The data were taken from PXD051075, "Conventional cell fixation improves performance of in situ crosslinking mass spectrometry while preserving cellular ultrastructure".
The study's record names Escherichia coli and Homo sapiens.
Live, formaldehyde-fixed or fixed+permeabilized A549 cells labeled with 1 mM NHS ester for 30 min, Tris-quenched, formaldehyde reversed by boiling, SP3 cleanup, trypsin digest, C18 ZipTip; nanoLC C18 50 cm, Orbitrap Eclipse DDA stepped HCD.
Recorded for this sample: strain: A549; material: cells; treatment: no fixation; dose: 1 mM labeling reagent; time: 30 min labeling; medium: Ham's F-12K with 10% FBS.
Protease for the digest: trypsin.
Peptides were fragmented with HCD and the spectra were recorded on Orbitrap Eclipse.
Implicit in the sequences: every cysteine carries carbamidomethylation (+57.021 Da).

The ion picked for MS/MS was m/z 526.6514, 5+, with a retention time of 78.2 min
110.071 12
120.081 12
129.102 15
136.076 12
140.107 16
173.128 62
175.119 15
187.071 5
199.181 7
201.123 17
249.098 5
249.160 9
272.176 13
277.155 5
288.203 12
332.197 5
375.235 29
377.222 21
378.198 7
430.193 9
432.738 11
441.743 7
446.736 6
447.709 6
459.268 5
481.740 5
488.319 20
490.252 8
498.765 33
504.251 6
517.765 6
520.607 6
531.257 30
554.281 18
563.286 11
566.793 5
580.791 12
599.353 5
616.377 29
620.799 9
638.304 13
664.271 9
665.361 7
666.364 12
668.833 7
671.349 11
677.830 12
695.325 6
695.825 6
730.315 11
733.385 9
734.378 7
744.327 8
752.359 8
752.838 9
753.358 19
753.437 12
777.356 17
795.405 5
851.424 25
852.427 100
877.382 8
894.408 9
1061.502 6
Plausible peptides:
#1 ADKDYHFK[+56.0262]VDNDENEHQLSLR [0.90]
Formula: C113H169N33O40
Explained intensity: 56%
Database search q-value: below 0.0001
Organism: Homo sapiens
Neutral mass: 2628.221 Da
Residues the ladder does not order: A1-D2, K3-D4, Y5-H6
Labelled peaks:
* 110.071 = imm H
* 120.081 = imm F
* 136.076 = imm Y
* 173.128 = internal-LS-CO
* 175.119 = y1
* 187.071 = b2
* 201.123 = internal-LS
* 288.203 = y2
* 332.197 = internal-FK[+56.0262]
* 375.235 = y3
* 377.222 = y6^2
* 430.193 = b4
* 432.738 = y7-H2O^2
* 441.743 = y7^2
* 488.319 = y4
* 490.252 = y8-NH3^2
* 498.765 = y8^2
* 531.257 = b8^2
* 554.281 = y9-H2O^2
* 563.286 = y9^2
* 580.791 = b9^2
* 599.353 = y5-NH3
* 616.377 = y5
* 620.799 = y10^2
* 638.304 = b10^2
* 695.325 = b11^2
* 695.825 = b11^2 iso1
* 730.315 = b6
* 744.327 = b12-NH3^2
* 752.838 = b12^2
* 753.437 = y6
* 877.382 = b7
* 1061.502 = b8